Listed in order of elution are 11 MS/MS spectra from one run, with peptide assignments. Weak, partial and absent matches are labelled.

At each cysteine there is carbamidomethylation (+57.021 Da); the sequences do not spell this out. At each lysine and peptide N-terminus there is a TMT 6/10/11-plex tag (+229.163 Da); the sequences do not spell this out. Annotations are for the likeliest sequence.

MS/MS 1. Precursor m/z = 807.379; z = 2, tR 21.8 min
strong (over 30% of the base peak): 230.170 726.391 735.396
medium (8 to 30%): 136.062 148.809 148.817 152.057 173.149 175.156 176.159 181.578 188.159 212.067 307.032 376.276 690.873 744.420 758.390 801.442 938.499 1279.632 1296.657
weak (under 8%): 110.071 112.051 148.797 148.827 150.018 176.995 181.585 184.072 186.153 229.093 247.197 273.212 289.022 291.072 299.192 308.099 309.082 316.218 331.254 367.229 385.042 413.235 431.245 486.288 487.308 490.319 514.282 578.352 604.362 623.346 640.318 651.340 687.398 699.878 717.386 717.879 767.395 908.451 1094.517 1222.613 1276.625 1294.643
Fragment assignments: 376.276 -> y1 +K; 490.319 -> y2 +N; 604.362 -> y3 +N; 687.398 -> y4-CH4SO; 744.420 -> y5-CH4SO; 801.442 -> y6-CH4SO; 938.499 -> y7-CH4SO; 413.235 -> b2-H3PO4; 514.282 -> b3-H3PO4; 651.340 -> b4-H3PO4; 758.390 -> parent-H3PO4++; 110.071 -> immonium H; 230.170 -> cleaved tag
Putative peptide: S(ph)NTHGGM(ox)NNK
Assignment confidence: 0.45
Lower-ranked matches: SNT(ph)HGGM(ox)NNK [0.45]
Organism: Plasmodium falciparum

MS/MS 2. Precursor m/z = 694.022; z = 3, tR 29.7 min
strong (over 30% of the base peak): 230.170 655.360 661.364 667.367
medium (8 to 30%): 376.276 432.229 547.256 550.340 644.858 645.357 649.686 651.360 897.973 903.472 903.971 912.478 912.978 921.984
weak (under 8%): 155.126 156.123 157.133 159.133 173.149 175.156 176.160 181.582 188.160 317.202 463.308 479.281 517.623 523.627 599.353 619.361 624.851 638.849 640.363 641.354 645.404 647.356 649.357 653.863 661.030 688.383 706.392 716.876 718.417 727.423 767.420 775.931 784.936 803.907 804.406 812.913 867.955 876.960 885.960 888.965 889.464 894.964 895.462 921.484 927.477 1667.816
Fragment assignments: 376.276 -> y1 +K; 463.308 -> y2 +S; 550.340 -> y3 +S; 317.202 -> b1 +S; 432.229 -> b2 +D; 547.256 -> b3 +D; 638.849 -> b7++; 619.361 -> y4-H3PO4; 706.392 -> y5-H3PO4; 640.363 -> y8-H3PO4++; 718.417 -> y9-H3PO4++; 775.931 -> y10-H3PO4++; 716.876 -> b9-H3PO4++; 803.907 -> b11-H3PO4++; 661.364 -> parent-H3PO4+++; 230.170 -> cleaved tag; 804.406 -> b11-H3PO4++ M+1
Putative peptide: SDDRESKSS(ph)SSK
Assignment confidence: 0.75
Lower-ranked matches: SDDRESKS(ph)SSSK [0.25]
Organism: Plasmodium falciparum

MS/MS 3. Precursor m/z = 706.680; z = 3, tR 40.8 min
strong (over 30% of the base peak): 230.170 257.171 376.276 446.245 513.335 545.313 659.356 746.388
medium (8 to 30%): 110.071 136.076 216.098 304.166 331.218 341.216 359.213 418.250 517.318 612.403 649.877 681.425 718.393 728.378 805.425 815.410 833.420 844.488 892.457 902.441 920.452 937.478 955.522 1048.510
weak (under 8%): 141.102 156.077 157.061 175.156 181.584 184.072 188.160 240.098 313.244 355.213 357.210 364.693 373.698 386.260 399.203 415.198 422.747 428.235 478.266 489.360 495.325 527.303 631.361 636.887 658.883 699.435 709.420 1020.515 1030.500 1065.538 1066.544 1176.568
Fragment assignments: 376.276 -> y1 +K; 513.335 -> y2 +H; 257.171 -> y2++; 612.403 -> y3 +V; 359.213 -> b1 +E; 446.245 -> b2 +S; 545.313 -> b3 +V; 659.356 -> b4 +N; 746.388 -> b5 +S; 833.420 -> b6 +S; 920.452 -> b7 +S; 1048.510 -> b8 +Q; 1176.568 -> b9 +Q; 495.325 -> y2-H2O; 681.425 -> y4-H3PO4; 341.216 -> y4-H3PO4++; 844.488 -> y5-H3PO4; 422.747 -> y5-H3PO4++; 428.235 -> b2-H2O; 527.303 -> b3-H2O; 728.378 -> b5-H2O; 815.410 -> b6-H2O; 902.441 -> b7-H2O; 1030.500 -> b8-H2O; 331.218 -> a1; 418.250 -> a2; 517.318 -> a3; 631.361 -> a4; 718.393 -> a5; 805.425 -> a6; 892.457 -> a7; 1020.515 -> a8; 216.098 -> internal SQ; 110.071 -> immonium H; 136.076 -> immonium Y; 230.170 -> cleaved tag
Putative peptide: ESVNSSSQQYS(ph)VHK
Assignment confidence: 0.99
Organism: Plasmodium falciparum | Order taken from the database: Y10-S11

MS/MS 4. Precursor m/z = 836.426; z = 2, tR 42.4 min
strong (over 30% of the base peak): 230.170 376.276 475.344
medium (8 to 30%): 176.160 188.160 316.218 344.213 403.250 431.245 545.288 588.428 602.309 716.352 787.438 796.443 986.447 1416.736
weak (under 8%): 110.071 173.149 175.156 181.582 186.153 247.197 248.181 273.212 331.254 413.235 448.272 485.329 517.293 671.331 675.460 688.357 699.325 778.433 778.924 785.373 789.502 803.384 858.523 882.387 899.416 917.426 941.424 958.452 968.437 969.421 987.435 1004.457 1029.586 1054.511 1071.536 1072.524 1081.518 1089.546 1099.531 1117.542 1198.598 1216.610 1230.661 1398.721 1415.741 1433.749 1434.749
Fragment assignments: 376.276 -> y1 +K; 475.344 -> y2 +V; 588.428 -> y3 +I; 675.460 -> y4 +S; 789.502 -> y5 +N; 344.213 -> b1 +N; 431.245 -> b2 +S; 545.288 -> b3 +N; 602.309 -> b4 +G; 716.352 -> b5 +N; 858.523 -> y6-H3PO4; 1029.586 -> y8-H3PO4; 1230.661 -> y10-H3PO4; 413.235 -> b2-H2O; 699.325 -> b5-NH3; 785.373 -> b6-H3PO4; 899.416 -> b7-H3PO4; 986.447 -> b8-H3PO4; 1099.531 -> b9-H3PO4; 1198.598 -> b10-H3PO4; 316.218 -> a1; 403.250 -> a2; 517.293 -> a3; 688.357 -> a5; 787.438 -> parent-H3PO4++; 230.170 -> cleaved tag
Putative peptide: NSNGNS(ph)NSIVK
Assignment confidence: 0.90
Lower-ranked matches: NSNGNSNS(ph)IVK [0.10]
Organism: Plasmodium falciparum | Order taken from the database: none

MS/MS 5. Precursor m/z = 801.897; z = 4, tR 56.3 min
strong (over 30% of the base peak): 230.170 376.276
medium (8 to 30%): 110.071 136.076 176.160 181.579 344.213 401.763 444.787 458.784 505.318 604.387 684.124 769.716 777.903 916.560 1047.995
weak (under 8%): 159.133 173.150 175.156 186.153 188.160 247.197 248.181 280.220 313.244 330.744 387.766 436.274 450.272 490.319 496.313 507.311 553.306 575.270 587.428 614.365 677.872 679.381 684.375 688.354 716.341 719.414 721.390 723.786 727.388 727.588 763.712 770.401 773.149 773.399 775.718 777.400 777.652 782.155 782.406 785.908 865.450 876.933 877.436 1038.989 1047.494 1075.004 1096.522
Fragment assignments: 376.276 -> y1 +K; 505.318 -> y2 +E; 604.387 -> y3 +V; 719.414 -> y4 +D; 587.428 -> b1 +K; 401.763 -> b3++ +TN; 916.560 -> b4 +N; 458.784 -> b4++; 507.311 -> b5++ +P; 677.872 -> b8++ +PED; 721.390 -> b9++ +S; 785.908 -> b10++ +E; 876.933 -> y13-H3PO4++; 1047.494 -> y16-H3PO4++; 450.272 -> b4-NH3++; 777.400 -> parent-H3PO4++++; 136.076 -> immonium Y; 230.170 -> cleaved tag; 777.652 -> parent-H3PO4++++ M+1; 777.903 -> parent-H3PO4++++ M+2; 877.436 -> y13-H3PO4++ M+1; 1047.995 -> y16-H3PO4++ M+1
Putative peptide: KTNNPPEDSEVYRENSS(ph)DVEK
Assignment confidence: 0.45
Lower-ranked matches: KTNNPPEDSEVYRENS(ph)SDVEK [0.45]
Organism: Plasmodium falciparum

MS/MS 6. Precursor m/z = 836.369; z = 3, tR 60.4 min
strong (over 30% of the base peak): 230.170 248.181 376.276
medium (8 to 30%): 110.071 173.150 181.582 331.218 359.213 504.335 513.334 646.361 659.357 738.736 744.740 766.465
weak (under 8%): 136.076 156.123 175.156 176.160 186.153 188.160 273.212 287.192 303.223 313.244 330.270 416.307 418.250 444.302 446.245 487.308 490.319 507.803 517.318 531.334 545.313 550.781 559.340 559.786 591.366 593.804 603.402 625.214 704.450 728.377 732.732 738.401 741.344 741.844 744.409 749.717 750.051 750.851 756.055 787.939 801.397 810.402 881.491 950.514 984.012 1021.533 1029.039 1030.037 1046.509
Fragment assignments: 376.276 -> y1 +K; 504.335 -> y2 +Q; 603.402 -> y3 +V; 766.465 -> y4 +Y; 881.491 -> y5 +D; 331.218 -> b1 +T; 444.302 -> b2 +I; 531.334 -> b3 +S; 646.361 -> b4 +D; 487.308 -> y2-NH3; 950.514 -> y6-H3PO4; 550.781 -> b8-H3PO4++; 303.223 -> a1; 416.307 -> a2; 136.076 -> immonium Y; 230.170 -> cleaved tag
Putative peptide: TISDNRS(ph)DNM(ox)S(ph)DYVQK
Assignment confidence: 0.99
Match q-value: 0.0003 | Organism: Plasmodium falciparum | Order taken from the database: N5-S11

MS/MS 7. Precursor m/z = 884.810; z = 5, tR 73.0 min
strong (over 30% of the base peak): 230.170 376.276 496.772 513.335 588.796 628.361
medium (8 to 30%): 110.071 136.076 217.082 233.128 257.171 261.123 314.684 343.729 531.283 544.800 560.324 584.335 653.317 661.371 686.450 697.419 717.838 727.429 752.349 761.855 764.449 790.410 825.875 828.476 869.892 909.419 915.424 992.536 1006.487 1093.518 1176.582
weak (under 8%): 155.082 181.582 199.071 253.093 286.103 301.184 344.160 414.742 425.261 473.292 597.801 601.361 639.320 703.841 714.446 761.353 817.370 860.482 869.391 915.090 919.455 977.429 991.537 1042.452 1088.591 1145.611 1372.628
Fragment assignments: 376.276 -> y1 +K; 513.335 -> y2 +H; 257.171 -> y2++; 628.361 -> y3 +D; 314.684 -> y3++; 727.429 -> y4 +V; 828.476 -> y5 +T; 414.742 -> y5++; 991.537 -> y6 +Y; 1088.591 -> y7 +P; 544.800 -> y7++; 1145.611 -> y8 +G; 1006.487 -> y23+++; 601.361 -> b3 +RTN; 301.184 -> b3++; 714.446 -> b4 +I; 992.536 -> b6 +YD; 496.772 -> b6++; 584.335 -> b3-NH3; 697.419 -> b4-NH3; 860.482 -> b5-NH3; 531.283 -> b7-H3PO4++; 1176.582 -> b8-H3PO4; 588.796 -> b8-H3PO4++; 653.317 -> b9-H3PO4++; 717.838 -> b10-H3PO4++; 761.353 -> b11-H3PO4++; 825.875 -> b12-H3PO4++; 869.391 -> b13-H3PO4++; 977.429 -> b15-H3PO4++; 686.450 -> a4; 155.082 -> internal GP; 199.071 -> internal ES-H2O; 217.082 -> internal ES; 233.128 -> internal PY-CO; 253.093 -> internal DH; 261.123 -> internal PY; 473.292 -> internal KD; 560.324 -> internal SKD; 661.371 -> internal TSKD; 110.071 -> immonium H; 136.076 -> immonium Y; 230.170 -> cleaved tag; 761.855 -> b11-H3PO4++ M+1; 869.892 -> b13-H3PO4++ M+1
Putative peptide: RTNIYDS(ph)DEESESSEETSKDPYSSGPYTVDHK
Assignment confidence: 0.99
Organism: Plasmodium falciparum | Order taken from the database: R1-N3, Y5-D6, S7-E9, E10-S24

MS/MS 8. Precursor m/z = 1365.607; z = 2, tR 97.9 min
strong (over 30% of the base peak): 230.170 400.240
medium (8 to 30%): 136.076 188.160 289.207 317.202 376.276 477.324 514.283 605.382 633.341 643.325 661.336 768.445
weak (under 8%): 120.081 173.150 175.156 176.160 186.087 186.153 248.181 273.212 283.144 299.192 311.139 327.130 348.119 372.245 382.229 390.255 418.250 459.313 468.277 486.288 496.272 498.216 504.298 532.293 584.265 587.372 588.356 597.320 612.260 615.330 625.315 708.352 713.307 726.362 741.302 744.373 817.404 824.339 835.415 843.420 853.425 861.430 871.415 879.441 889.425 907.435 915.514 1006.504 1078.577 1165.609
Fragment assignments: 376.276 -> y1 +K; 477.324 -> y2 +T; 605.382 -> y3 +Q; 768.445 -> y4 +Y; 915.514 -> y5 +F; 1078.577 -> y6 +Y; 1165.609 -> y7 +S; 317.202 -> b1 +S; 498.216 -> b2 +T(ph); 612.260 -> b3 +N; 741.302 -> b4 +E; 459.313 -> y2-H2O; 587.372 -> y3-H2O; 588.356 -> y3-NH3; 400.240 -> b2-H3PO4; 514.283 -> b3-H3PO4; 643.325 -> b4-H3PO4; 824.339 -> b5-CH4SO; 289.207 -> a1; 584.265 -> a3; 713.307 -> a4; 186.087 -> internal NA; 283.144 -> internal YF-CO; 311.139 -> internal YF; 120.081 -> immonium F; 136.076 -> immonium Y; 230.170 -> cleaved tag
Putative peptide: ST(ph)NEM(ox)YVNADDSYFYQTK
Assignment confidence: 0.70
Lower-ranked matches: S(ph)TNEM(ox)YVNADDSYFYQTK [0.20]; STNEM(ox)Y(ph)VNADDSYFYQTK [0.05]
Organism: Plasmodium falciparum

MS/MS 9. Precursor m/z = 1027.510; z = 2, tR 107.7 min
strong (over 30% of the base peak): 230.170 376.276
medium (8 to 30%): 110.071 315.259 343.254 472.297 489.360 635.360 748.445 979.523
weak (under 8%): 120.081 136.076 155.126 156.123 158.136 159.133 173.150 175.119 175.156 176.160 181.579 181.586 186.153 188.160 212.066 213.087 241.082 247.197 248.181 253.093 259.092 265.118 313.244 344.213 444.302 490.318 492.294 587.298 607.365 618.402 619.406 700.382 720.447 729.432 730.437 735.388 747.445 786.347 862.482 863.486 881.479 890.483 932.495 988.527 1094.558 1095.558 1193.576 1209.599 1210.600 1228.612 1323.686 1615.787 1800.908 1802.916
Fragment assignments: 376.276 -> y1 +K; 489.360 -> y2 +I; 618.402 -> y3 +E; 747.445 -> y4 +E; 343.254 -> b1 +I; 472.297 -> b2 +E; 635.360 -> b3 +Y; 748.445 -> b4 +I; 862.482 -> b5 +N; 729.432 -> y4-H2O; 730.437 -> b4-H2O; 1209.599 -> b8-H3PO4; 315.259 -> a1; 444.302 -> a2; 607.365 -> a3; 720.447 -> a4; 136.076 -> immonium Y; 230.170 -> cleaved tag; 1210.600 -> b8-H3PO4 M+1
Putative peptide: IEYINYS(ph)DEEIK
Assignment confidence: 0.98
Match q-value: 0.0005 | Organism: Plasmodium falciparum | Order taken from the database: Y6-D8

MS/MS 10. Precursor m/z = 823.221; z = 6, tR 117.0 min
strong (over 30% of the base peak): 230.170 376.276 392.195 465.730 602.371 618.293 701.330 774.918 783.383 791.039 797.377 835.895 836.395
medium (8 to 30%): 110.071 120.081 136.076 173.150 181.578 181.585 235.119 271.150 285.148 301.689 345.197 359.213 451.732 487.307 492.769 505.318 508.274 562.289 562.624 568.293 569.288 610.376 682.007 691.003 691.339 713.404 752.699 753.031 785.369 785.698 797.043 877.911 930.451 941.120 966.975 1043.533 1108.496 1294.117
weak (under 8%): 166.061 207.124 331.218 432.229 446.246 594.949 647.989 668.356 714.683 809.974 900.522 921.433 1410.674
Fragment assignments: 376.276 -> y1 +K; 505.318 -> y2 +E; 602.371 -> y3 +P; 301.689 -> y3++; 345.197 -> b1 +D; 432.229 -> b2 +S; 569.288 -> b3 +H; 285.148 -> b3++; 668.356 -> b4 +V; 783.383 -> b5 +D; 392.195 -> b5++; 930.451 -> b6 +F; 465.730 -> b6++; 1043.533 -> b7 +I; 487.307 -> y2-H2O; 713.404 -> y4-NH3; 110.071 -> immonium H; 120.081 -> immonium F; 136.076 -> immonium Y; 230.170 -> cleaved tag
Putative peptide: DSHVDFIPHNVDANLDKRDEQIEYIS(ph)ES(ph)GDM(ox)QPEK
Assignment confidence: 0.50
Lower-ranked matches: DSHVDFIPHNVDANLDKRDEQIEY(ph)ISES(ph)GDM(ox)QPEK [0.20]; DSHVDFIPHNVDANLDKRDEQIEY(ph)IS(ph)ESGDM(ox)QPEK [0.20]
Organism: Plasmodium falciparum

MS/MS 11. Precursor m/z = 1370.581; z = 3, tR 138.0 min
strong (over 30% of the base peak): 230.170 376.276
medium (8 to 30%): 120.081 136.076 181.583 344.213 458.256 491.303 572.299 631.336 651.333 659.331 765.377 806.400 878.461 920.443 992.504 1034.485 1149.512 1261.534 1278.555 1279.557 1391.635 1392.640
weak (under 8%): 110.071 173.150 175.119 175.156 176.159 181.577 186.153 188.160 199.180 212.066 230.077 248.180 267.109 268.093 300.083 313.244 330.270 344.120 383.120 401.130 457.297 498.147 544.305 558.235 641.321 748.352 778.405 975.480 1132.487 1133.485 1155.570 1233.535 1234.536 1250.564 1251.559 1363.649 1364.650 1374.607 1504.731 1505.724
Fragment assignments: 376.276 -> y1 +K; 491.303 -> y2 +D; 651.333 -> y3 +C; 765.377 -> y4 +N; 878.461 -> y5 +I; 992.504 -> y6 +N; 1155.570 -> y7 +Y; 344.213 -> b1 +N; 458.256 -> b2 +N; 572.299 -> b3 +N; 659.331 -> b4 +S; 806.400 -> b5 +F; 920.443 -> b6 +N; 1034.485 -> b7 +N; 1149.512 -> b8 +D; 1278.555 -> b9 +E; 1391.635 -> b10 +I; 1504.731 -> b11 +I; 748.352 -> y4-NH3; 975.480 -> y6-NH3; 641.321 -> b4-H2O; 1132.487 -> b8-NH3; 1261.534 -> b9-NH3; 1374.607 -> b10-NH3; 544.305 -> a3; 631.336 -> a4; 778.405 -> a5; 1250.564 -> a9; 1363.649 -> a10; 230.077 -> internal ND; 344.120 -> internal NND; 120.081 -> immonium F; 136.076 -> immonium Y; 230.170 -> cleaved tag; 1133.485 -> b8-NH3 M+1; 1251.559 -> a9 M+1; 1279.557 -> b9 M+1; 1364.650 -> a10 M+1; 1392.640 -> b10 M+1; 1505.724 -> b11 M+1
Putative peptide: NNNSFNNDEIIILDS(ph)DTDDNNS(ph)TYNINCDK
Assignment confidence: 0.30
Lower-ranked matches: NNNSFNNDEIIILDS(ph)DT(ph)DDNNSTYNINCDK [0.20]; NNNSFNNDEIIILDSDT(ph)DDNNS(ph)TYNINCDK [0.20]; NNNSFNNDEIIILDSDTDDNNS(ph)T(ph)YNINCDK [0.10]

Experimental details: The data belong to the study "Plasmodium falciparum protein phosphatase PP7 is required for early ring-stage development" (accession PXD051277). Organism of origin: Plasmodium falciparum 3D7. The study examines the role of the calcium-dependent phosphatase PP7 in asexual blood-stage Plasmodium falciparum using a rapamycin-inducible DiCre gene disruption line. Schizonts from vehicle (DMSO) and rapamycin-treated PP7-HA:loxP parasites (five replicates each) were pooled into one TMT10plex set for phosphoproteomics, so each run mixes both conditions. Conditions of this sample: strain: 3D7 DiCre PP7-HA:loxP; material: schizonts (saponin-lysed parasite pellet); medium: RPMI 1640 with Albumax II in human erythrocytes; extract: SMOAC phosphopeptide enrichment, basic reversed-phase fractionation; tmt channels: vehicle (DMSO) vs rapamycin-induced PP7 disruption, 5 each; fraction: fraction 4. The digestion used trypsin. Acquisition details: instrument Orbitrap Eclipse, fragmentation HCD.